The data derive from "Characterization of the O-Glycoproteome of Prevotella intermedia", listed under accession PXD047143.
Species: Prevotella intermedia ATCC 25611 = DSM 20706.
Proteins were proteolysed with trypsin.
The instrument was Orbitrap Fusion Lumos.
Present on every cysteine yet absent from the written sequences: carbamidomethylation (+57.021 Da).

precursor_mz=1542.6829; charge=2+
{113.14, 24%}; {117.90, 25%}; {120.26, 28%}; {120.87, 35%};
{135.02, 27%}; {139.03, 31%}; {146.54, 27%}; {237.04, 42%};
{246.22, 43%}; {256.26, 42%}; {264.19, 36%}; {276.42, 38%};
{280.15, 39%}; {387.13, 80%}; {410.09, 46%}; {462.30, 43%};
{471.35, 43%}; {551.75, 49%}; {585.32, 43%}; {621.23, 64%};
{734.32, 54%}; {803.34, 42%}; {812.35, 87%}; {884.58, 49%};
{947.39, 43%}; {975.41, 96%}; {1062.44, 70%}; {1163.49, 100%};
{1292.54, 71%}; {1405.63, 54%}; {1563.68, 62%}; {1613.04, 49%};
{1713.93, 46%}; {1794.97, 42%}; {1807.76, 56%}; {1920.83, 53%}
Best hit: GSSPECYAISLLNEGTIETSYAAM[+31.9898]EGSSK (prob. 0.40)
Measured neutral mass: 3083.351 Da
Interpreted peaks:
812.35  y8
975.41  y9
1062.44  y10
1163.49  y11
1292.54  y12
1405.63  y13
1563.68  y15
947.39  b9-H2O
387.13  internal PEC
621.23  internal PECYA
734.32  internal PECYAI